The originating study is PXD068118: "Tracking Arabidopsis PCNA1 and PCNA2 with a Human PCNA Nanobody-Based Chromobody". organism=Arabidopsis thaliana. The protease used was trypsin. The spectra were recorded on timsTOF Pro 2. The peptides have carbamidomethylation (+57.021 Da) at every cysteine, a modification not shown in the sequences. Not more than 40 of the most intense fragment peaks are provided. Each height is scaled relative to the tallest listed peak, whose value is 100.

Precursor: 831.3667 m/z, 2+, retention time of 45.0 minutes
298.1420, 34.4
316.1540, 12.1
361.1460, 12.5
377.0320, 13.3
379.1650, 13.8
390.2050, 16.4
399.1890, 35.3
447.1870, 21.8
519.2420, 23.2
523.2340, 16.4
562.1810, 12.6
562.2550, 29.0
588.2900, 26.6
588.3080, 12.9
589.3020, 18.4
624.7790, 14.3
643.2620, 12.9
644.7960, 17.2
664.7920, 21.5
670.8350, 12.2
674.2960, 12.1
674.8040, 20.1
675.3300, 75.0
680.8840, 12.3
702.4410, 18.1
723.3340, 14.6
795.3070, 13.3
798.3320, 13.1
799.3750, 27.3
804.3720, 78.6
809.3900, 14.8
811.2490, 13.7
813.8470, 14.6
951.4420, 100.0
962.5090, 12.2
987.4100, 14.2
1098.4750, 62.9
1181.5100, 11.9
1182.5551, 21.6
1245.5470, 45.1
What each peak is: 675.3300 -> y6; 804.3720 -> y7 +E; 951.4420 -> y8 +F; 1098.4750 -> y9 +M[+15.9949]; 1245.5470 -> y10 +F; 723.3340 -> y12²⁺ +VT; 316.1540 -> b3 +DTV; 987.4100 -> b8; 664.7920 -> y11-H2O²⁺; 298.1420 -> b3-H2O; 399.1890 -> b4-H2O; 799.3750 -> precursor-CH4SO²⁺
Possible sequences:
- DTVTFM[+15.9949]FESPTQDK (99%)
Modifications: oxidation on M6
Formula: C72H108N16O27S
Precursor error: -6.1 ppm
Share of listed intensity explained: 54%
Backbone bonds with an ion: 7 of 13
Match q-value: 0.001
Neutral mass: 1660.719 Da
Specificity: one end was not made by the enzyme
Order not shown by the fragments: D1-T2, S9-K14